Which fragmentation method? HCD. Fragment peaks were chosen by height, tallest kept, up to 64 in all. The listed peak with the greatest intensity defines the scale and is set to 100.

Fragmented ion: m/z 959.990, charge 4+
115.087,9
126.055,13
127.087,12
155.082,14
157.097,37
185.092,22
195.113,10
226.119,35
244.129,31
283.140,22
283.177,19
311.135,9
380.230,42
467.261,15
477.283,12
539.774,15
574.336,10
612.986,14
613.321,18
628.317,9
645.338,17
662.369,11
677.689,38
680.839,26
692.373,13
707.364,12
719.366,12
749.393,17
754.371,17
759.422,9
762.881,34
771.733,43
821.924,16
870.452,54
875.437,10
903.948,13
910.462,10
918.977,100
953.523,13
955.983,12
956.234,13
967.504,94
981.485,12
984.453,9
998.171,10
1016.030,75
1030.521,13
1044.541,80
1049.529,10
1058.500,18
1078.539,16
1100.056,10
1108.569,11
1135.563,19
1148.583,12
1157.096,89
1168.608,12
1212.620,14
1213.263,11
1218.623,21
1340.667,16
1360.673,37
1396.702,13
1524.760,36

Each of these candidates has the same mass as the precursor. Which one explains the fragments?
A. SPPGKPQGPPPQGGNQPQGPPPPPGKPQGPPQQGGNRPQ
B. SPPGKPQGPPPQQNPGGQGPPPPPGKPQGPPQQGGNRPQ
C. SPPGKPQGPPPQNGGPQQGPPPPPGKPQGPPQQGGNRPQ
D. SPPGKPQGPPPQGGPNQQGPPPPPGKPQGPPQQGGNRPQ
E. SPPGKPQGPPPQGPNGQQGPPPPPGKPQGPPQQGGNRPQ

A: SPPGKPQGPPPQGGNQPQGPPPPPGKPQGPPQQGGNRPQ. Compare the matched b and y ions: 32 for A, 27 for B, 27 for C, 27 for D and 27 for E.

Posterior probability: 0.99
Fragment annotation: int PG-CO = 127.087; int PG = 155.082; a2 = 157.097; b2 = 185.092; int PP = 195.113; y2-H2O = 226.119; y2 = 244.129; int PQG = 283.140; int PGK = 283.177; int PPGK = 380.230; b5 = 467.261; int PPGKP = 477.283; y10++ = 539.774; int PPPPGK = 574.336; y18+++ = 612.986; b13++ = 613.321; y6 = 628.317; y19+++ = 645.338; y20+++ = 677.689; y13++ = 680.839; b7 = 692.373; b8 = 749.393; b16-NH3++ = 754.371; b16++ = 762.881; y23+++ = 771.733; y16++ = 821.924; y17++ = 870.452; b18++ = 875.437; b19++ = 903.948; y18-NH3++ = 910.462; y18++ = 918.977; y19++ = 967.504; y9 = 981.485; y20++ = 1016.030; y21++ = 1044.541; b22++ = 1049.529; y10 = 1078.539; y22-NH3++ = 1100.056; y22++ = 1108.569; y11 = 1135.563; y23-NH3++ = 1148.583; y23++ = 1157.096; b12 = 1168.608; y24-NH3++ = 1212.620; y13 = 1360.673; b15 = 1396.702; b16 = 1524.760